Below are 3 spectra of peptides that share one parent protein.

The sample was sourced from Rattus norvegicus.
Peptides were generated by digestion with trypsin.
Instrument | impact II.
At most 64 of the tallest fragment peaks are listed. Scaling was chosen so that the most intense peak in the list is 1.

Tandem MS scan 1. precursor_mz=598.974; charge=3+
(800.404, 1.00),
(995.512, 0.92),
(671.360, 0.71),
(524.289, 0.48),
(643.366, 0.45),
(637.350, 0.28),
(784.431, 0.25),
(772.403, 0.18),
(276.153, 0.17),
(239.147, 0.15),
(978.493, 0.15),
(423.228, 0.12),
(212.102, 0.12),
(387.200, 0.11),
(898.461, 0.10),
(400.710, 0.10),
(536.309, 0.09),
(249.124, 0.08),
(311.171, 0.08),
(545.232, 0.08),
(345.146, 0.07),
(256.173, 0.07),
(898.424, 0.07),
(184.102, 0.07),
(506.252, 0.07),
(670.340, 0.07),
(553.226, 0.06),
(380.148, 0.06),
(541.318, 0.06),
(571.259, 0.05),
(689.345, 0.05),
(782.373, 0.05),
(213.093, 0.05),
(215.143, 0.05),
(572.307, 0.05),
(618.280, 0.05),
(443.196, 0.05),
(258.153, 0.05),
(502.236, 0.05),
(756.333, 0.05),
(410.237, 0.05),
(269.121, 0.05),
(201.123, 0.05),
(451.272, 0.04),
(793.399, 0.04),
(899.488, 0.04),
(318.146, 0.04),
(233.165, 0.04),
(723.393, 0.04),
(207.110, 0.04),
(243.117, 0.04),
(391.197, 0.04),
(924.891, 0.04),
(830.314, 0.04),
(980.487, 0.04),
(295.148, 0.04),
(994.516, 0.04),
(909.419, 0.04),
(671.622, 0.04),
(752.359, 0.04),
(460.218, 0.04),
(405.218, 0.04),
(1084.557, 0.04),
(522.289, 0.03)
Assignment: VRPGGGFEPNFTLFEK
Conf.: 99%
Fragment ions:
(800.404, 1.00) b8,
(995.512, 0.92) y8,
(671.360, 0.71) b7,
(524.289, 0.48) b6,
(643.366, 0.45) a7,
(637.350, 0.28) y5,
(784.431, 0.25) y6,
(772.403, 0.18) a8,
(276.153, 0.17) y2,
(239.147, 0.15) b2-NH3,
(978.493, 0.15) y8-NH3,
(423.228, 0.12) y3,
(212.102, 0.12) internal-PN,
(387.200, 0.11) ?,
(898.461, 0.10) y7,
(400.710, 0.10) b8^2,
(536.309, 0.09) y4,
(249.124, 0.08) internal-FT,
(311.171, 0.08) ?,
(545.232, 0.08) internal-PGGGFE,
(345.146, 0.07) ?,
(256.173, 0.07) b2,
(898.424, 0.07) ?,
(184.102, 0.07) ?,
(506.252, 0.07) b10^2,
(670.340, 0.07) ?,
(553.226, 0.06) ?,
(380.148, 0.06) ?,
(541.318, 0.06) ?,
(571.259, 0.05) ?,
(689.345, 0.05) ?,
(782.373, 0.05) ?,
(213.093, 0.05) ?,
(215.143, 0.05) ?,
(572.307, 0.05) ?,
(618.280, 0.05) ?,
(443.196, 0.05) ?,
(258.153, 0.05) ?,
(502.236, 0.05) ?,
(756.333, 0.05) ?,
(410.237, 0.05) ?,
(269.121, 0.05) internal-PGGG,
(201.123, 0.05) ?,
(451.272, 0.04) ?,
(793.399, 0.04) ?,
(899.488, 0.04) ?,
(318.146, 0.04) ?,
(233.165, 0.04) ?,
(723.393, 0.04) ?,
(207.110, 0.04) ?,
(243.117, 0.04) ?,
(391.197, 0.04) ?,
(924.891, 0.04) ?,
(830.314, 0.04) ?,
(980.487, 0.04) ?,
(295.148, 0.04) ?,
(994.516, 0.04) ?,
(909.419, 0.04) ?,
(671.622, 0.04) ?,
(752.359, 0.04) ?,
(460.218, 0.04) internal-PNFT,
(405.218, 0.04) y3-H2O,
(1084.557, 0.04) ?,
(522.289, 0.03) ?

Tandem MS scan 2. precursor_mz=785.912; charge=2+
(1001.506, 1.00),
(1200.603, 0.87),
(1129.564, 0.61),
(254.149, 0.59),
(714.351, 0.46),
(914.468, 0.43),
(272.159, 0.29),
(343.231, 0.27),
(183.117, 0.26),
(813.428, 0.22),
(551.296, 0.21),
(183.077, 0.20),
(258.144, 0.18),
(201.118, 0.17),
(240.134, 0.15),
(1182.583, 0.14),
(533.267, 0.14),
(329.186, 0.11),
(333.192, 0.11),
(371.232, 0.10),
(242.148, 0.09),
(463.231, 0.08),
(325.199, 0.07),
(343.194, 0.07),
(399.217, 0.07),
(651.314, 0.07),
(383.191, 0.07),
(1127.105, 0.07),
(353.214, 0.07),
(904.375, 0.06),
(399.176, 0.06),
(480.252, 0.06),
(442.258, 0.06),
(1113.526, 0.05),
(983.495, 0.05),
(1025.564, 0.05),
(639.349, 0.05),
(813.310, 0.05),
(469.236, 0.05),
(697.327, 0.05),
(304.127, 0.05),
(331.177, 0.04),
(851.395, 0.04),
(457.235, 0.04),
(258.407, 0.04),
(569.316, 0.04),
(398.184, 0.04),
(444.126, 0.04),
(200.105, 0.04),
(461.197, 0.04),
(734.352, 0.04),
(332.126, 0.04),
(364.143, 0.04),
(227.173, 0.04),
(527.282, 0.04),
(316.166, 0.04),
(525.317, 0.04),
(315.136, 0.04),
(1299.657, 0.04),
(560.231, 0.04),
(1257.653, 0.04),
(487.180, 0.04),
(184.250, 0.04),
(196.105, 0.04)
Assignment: LSAVAQSTVYAFSAR
Conf.: 99%
Fragment ions:
(1001.506, 1.00) y9,
(1200.603, 0.87) y11,
(1129.564, 0.61) y10,
(254.149, 0.59) b3-H2O,
(714.351, 0.46) y6,
(914.468, 0.43) y8,
(272.159, 0.29) b3,
(343.231, 0.27) ?,
(183.117, 0.26) ?,
(813.428, 0.22) y7,
(551.296, 0.21) y5,
(183.077, 0.20) ?,
(258.144, 0.18) internal-SAV,
(201.118, 0.17) ?,
(240.134, 0.15) internal-SAV-H2O,
(1182.583, 0.14) y11-H2O,
(533.267, 0.14) ?,
(329.186, 0.11) ?,
(333.192, 0.11) y3,
(371.232, 0.10) b4,
(242.148, 0.09) internal-AVA,
(463.231, 0.08) y4-NH3,
(325.199, 0.07) ?,
(343.194, 0.07) ?,
(399.217, 0.07) ?,
(651.314, 0.07) ?,
(383.191, 0.07) ?,
(1127.105, 0.07) ?,
(353.214, 0.07) b4-H2O,
(904.375, 0.06) ?,
(399.176, 0.06) ?,
(480.252, 0.06) y4,
(442.258, 0.06) b5,
(1113.526, 0.05) ?,
(983.495, 0.05) y9-H2O,
(1025.564, 0.05) ?,
(639.349, 0.05) b7-H2O,
(813.310, 0.05) ?,
(469.236, 0.05) ?,
(697.327, 0.05) y6-NH3,
(304.127, 0.05) ?,
(331.177, 0.04) ?,
(851.395, 0.04) ?,
(457.235, 0.04) ?,
(258.407, 0.04) ?,
(569.316, 0.04) ?,
(398.184, 0.04) ?,
(444.126, 0.04) ?,
(200.105, 0.04) internal-AQ,
(461.197, 0.04) ?,
(734.352, 0.04) ?,
(332.126, 0.04) ?,
(364.143, 0.04) ?,
(227.173, 0.04) ?,
(527.282, 0.04) ?,
(316.166, 0.04) y3-NH3,
(525.317, 0.04) ?,
(315.136, 0.04) ?,
(1299.657, 0.04) y12,
(560.231, 0.04) ?,
(1257.653, 0.04) ?,
(487.180, 0.04) ?,
(184.250, 0.04) ?,
(196.105, 0.04) ?

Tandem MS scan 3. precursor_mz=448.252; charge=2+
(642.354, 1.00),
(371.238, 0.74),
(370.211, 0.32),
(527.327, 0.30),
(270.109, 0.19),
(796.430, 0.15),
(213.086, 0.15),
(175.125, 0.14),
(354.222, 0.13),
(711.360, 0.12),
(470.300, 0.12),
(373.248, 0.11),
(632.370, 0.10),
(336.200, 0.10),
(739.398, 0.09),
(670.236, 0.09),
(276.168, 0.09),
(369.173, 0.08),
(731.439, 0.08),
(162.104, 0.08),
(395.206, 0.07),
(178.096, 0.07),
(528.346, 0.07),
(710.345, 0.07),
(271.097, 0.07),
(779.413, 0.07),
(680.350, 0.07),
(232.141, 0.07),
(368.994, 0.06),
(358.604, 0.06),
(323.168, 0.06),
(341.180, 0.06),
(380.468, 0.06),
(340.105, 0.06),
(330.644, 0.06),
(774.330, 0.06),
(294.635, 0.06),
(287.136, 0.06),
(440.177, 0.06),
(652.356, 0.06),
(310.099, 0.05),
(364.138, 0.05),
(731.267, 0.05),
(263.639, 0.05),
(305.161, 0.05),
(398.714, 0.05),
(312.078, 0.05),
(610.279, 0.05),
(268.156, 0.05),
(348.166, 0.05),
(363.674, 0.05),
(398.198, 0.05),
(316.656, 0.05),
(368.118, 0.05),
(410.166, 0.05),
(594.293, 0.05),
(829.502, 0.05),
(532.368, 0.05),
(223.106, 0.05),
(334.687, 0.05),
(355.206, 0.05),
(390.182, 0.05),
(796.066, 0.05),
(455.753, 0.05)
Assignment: VGPDGVPVR
Conf.: 99%
Fragment ions:
(642.354, 1.00) y6,
(371.238, 0.74) y3,
(370.211, 0.32) y7^2,
(527.327, 0.30) y5,
(270.109, 0.19) internal-GPD,
(796.430, 0.15) y8,
(213.086, 0.15) internal-PD,
(175.125, 0.14) ?,
(354.222, 0.13) ?,
(711.360, 0.12) ?,
(470.300, 0.12) y4,
(373.248, 0.11) ?,
(632.370, 0.10) ?,
(336.200, 0.10) ?,
(739.398, 0.09) y7,
(670.236, 0.09) ?,
(276.168, 0.09) ?,
(369.173, 0.08) b4,
(731.439, 0.08) ?,
(162.104, 0.08) ?,
(395.206, 0.07) ?,
(178.096, 0.07) ?,
(528.346, 0.07) ?,
(710.345, 0.07) ?,
(271.097, 0.07) ?,
(779.413, 0.07) y8-NH3,
(680.350, 0.07) ?,
(232.141, 0.07) ?,
(368.994, 0.06) ?,
(358.604, 0.06) ?,
(323.168, 0.06) ?,
(341.180, 0.06) a4,
(380.468, 0.06) ?,
(340.105, 0.06) ?,
(330.644, 0.06) ?,
(774.330, 0.06) ?,
(294.635, 0.06) ?,
(287.136, 0.06) ?,
(440.177, 0.06) ?,
(652.356, 0.06) ?,
(310.099, 0.05) ?,
(364.138, 0.05) ?,
(731.267, 0.05) ?,
(263.639, 0.05) ?,
(305.161, 0.05) ?,
(398.714, 0.05) y8^2,
(312.078, 0.05) ?,
(610.279, 0.05) ?,
(268.156, 0.05) ?,
(348.166, 0.05) ?,
(363.674, 0.05) ?,
(398.198, 0.05) ?,
(316.656, 0.05) ?,
(368.118, 0.05) ?,
(410.166, 0.05) ?,
(594.293, 0.05) ?,
(829.502, 0.05) ?,
(532.368, 0.05) ?,
(223.106, 0.05) ?,
(334.687, 0.05) ?,
(355.206, 0.05) ?,
(390.182, 0.05) ?,
(796.066, 0.05) ?,
(455.753, 0.05) ?

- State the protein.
  Glutathione peroxidase 1 (Gpx1, P04041).

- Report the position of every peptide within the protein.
  LSAVAQSTVYAFSAR (6-20), VRPGGGFEPNFTLFEK (97-112), VGPDGVPVR (167-175).

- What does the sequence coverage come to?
  Out of 201 residues, 40; that is 20%.